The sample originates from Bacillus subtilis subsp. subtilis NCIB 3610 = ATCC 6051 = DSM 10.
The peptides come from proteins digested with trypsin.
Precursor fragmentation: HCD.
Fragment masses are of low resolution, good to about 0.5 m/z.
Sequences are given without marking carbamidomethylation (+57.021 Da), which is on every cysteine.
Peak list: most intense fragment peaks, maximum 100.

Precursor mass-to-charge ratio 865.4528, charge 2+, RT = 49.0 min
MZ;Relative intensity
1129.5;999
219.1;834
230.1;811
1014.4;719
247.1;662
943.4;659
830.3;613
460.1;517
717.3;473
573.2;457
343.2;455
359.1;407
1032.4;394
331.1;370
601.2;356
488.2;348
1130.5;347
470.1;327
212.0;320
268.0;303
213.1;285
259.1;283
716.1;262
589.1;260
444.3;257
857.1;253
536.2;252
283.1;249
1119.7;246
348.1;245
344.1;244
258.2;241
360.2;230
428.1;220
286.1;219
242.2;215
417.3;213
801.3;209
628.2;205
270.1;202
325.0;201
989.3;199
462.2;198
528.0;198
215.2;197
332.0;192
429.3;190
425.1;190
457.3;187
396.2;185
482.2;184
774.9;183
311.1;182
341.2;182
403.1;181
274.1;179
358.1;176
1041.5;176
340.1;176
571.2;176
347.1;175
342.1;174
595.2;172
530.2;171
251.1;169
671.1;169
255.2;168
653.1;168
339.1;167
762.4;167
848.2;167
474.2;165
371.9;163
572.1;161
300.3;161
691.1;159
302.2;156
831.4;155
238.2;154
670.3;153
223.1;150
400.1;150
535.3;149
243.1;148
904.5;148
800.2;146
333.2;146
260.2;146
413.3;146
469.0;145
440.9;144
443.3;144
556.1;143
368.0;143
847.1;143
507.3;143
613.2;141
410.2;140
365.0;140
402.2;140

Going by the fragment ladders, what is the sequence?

The neutral mass is 1728.891 Da for the 2+ precursor at m/z 865.4528.

Take water plus a proton (19.018) as the start and read the y series from the C-terminus:
y 347.1: +328.1 = residues not identified by this step
y 460.1: +113.0 = L/I
y 589.1: +129.0 = E
y 717.3: +128.2 = K/Q
y 830.3: +113.0 = L/I
y 943.4: +113.1 = L/I
y 1014.4: +71.0 = A
y 1129.5: +115.1 = D
Remaining mass between the last y ion and MH+: 600.4 = residues not identified by this step

Starting from a proton (1.007), the b series reads from the N-terminus:
b2 230.1: +229.1 = possibly D + N, or K/Q + T
b3 359.1: +129.0 = E
b4 488.2: +129.1 = E
b5 601.2: +113.0 = L/I
b6 716.1: +114.9 = D

Together the steps give [229.1 Da]EELDALL(K/Q)EL[328.1 Da], with each open stretch written as its mass. Read L as L or I.

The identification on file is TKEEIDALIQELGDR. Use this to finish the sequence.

229.1 Da is TK, whose residues add up to 229.143.
328.1 Da is GDR, whose residues add up to 328.150.
Calculated mass 1728.889 Da; observed 1728.891 Da.

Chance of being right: 99%
Peak assignments:
y3: 347.1
y4: 460.1
y5: 589.1
y6: 717.3
y7: 830.3
y8: 943.4
y9: 1014.4
y10: 1129.5
b2: 230.1
b3: 359.1
b4: 488.2
b5: 601.2
b6: 716.1
b2-H2O: 212.0
b4-H2O: 470.1
a3: 331.1
a5: 573.2
y7 13C: 831.4
y10 13C: 1130.5